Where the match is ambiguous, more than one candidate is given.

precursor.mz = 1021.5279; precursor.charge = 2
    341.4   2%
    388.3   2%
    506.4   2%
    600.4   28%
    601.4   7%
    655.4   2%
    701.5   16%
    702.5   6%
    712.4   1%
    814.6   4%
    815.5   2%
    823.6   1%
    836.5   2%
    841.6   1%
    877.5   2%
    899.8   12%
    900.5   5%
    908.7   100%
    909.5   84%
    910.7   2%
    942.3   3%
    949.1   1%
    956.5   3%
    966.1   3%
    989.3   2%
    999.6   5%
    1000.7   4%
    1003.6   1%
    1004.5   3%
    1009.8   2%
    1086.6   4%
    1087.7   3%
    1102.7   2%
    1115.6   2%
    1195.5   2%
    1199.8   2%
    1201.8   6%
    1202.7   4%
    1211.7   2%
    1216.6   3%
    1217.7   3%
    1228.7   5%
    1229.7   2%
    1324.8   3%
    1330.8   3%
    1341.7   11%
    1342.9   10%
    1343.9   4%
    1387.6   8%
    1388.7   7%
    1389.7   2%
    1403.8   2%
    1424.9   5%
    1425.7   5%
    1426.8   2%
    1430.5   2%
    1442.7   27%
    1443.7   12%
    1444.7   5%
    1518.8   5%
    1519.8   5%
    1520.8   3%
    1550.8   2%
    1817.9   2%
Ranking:
* ILPSIMGEDSGQLTPDQLK (prob. 99%)
Modified residues: none
Chemical formula: C88H148N22O31S
Mass error: +0.5 ppm
Share of listed intensity explained: 65%
Bonds covered: 11 of 18
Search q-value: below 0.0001
Residues the ladder does not order: P3-I5, G11-Q12, P15-D16, Q17-K19
Matched peaks: 388.3 -> y3 | 506.4 -> b5-H2O | 600.4 -> y5 | 655.4 -> b6 | 701.5 -> y6 | 702.5 -> y6 isotope | 814.6 -> y7 | 815.5 -> y7 isotope | 823.6 -> b8-H2O | 899.8 -> y17-H2O²⁺ | 908.7 -> y17²⁺ | 956.5 -> b9 | 999.6 -> y9 | 1000.7 -> y9 isotope | 1086.6 -> y10 | 1087.7 -> y10 isotope | 1201.8 -> y11 | 1202.7 -> y11 isotope | 1211.7 -> b12-NH3 | 1228.7 -> b12 | 1229.7 -> b12 isotope | 1324.8 -> b13-NH3 | 1330.8 -> y12 | 1341.7 -> b13 | 1342.9 -> b13 isotope | 1387.6 -> y13 | 1388.7 -> y13 isotope | 1424.9 -> b14-H2O | 1442.7 -> b14 | 1443.7 -> b14 isotope | 1518.8 -> y14 | 1519.8 -> y14 isotope

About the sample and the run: Organisms in this study: Bathymodiolus thermophilus and Bathymodiolus azoricus. Sample details: material: gill tissue. The digestion used trypsin. MS2 resolution: low (0.5 m/z tolerance).